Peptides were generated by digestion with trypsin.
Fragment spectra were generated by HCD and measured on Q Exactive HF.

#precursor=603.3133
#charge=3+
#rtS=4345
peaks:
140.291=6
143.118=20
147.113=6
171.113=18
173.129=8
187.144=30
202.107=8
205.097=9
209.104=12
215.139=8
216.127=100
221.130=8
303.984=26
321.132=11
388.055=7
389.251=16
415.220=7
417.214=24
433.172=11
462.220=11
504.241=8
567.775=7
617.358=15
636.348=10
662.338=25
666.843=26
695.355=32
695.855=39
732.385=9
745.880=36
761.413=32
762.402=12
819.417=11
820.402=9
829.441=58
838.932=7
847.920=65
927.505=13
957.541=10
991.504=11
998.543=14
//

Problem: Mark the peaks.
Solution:
  143.12 a(2)
  171.11 b(2)
  187.14 internal TL-CO
  205.10 internal GF
  215.14 internal TL
  389.25 y(3)
  415.22 y(7)²⁺
  433.17 internal GPYD
  617.36 y(5)
  666.84 y(11)²⁺
  695.36 y(12)²⁺
  695.86 y(12)²⁺ 13C
  732.39 y(6)
  745.88 y(13)²⁺
  819.42 y(14)²⁺
  829.44 y(7)
  838.93 y(15)-H2O²⁺
  847.92 y(15)²⁺
  957.54 y(8)

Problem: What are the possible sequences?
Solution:
#1 IGFTGPYDKPDLDTLR (99%)

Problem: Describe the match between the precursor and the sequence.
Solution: The m/z calculates to 603.3123, so the error is +1.6 ppm.